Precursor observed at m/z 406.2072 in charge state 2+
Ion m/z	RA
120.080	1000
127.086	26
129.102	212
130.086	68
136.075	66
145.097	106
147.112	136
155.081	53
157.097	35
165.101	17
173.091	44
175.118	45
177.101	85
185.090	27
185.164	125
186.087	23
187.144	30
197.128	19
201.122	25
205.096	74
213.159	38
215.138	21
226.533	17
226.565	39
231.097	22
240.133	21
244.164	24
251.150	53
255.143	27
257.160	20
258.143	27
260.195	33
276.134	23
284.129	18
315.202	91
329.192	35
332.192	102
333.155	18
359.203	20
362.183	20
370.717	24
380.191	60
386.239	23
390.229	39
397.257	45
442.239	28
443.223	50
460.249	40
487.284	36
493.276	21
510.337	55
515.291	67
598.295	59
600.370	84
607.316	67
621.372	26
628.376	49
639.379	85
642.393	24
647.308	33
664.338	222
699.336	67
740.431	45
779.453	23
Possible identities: {"FGFQGQK": 0.99}
Elemental formula: C38H54N10O10
Calculated monoisotopic mass: 810.4024 Da
Share of listed intensity explained: 54%
Backbone bonds with an ion: 5 of 6
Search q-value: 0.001
Protein: L-glutamate gamma-semialdehyde dehydrogenase (Ferpe_1995, H9UEV0)
Cleavage: one end was not made by the enzyme
Order taken from the database: G5-Q6
Peak annotations: immonium F 120.080 | y1-H2O 129.102 | y1-NH3 130.086 | y1 147.112 | a2 177.101 | int. QG 186.087 | b2 205.096 | y2-H2O 257.160 | y2-NH3 258.143 | int. FQ 276.134 | y3 332.192 | int. GFQ 333.155 | y4-H2O 442.239 | y4-NH3 443.223 | y4 460.249 | y5 607.316 | y6-NH3 647.308 | y6 664.338

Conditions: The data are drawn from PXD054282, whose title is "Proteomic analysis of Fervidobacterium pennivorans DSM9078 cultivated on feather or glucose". Sample species: Fervidobacterium pennivorans DSM 9078. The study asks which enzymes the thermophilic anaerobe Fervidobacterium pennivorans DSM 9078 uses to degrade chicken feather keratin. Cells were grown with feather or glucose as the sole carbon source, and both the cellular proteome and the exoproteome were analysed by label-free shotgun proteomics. Experimental condition: strain: DSM 9078; genome: CP003260. The enzyme used for digestion was trypsin. Measured on Orbitrap Exploris 480.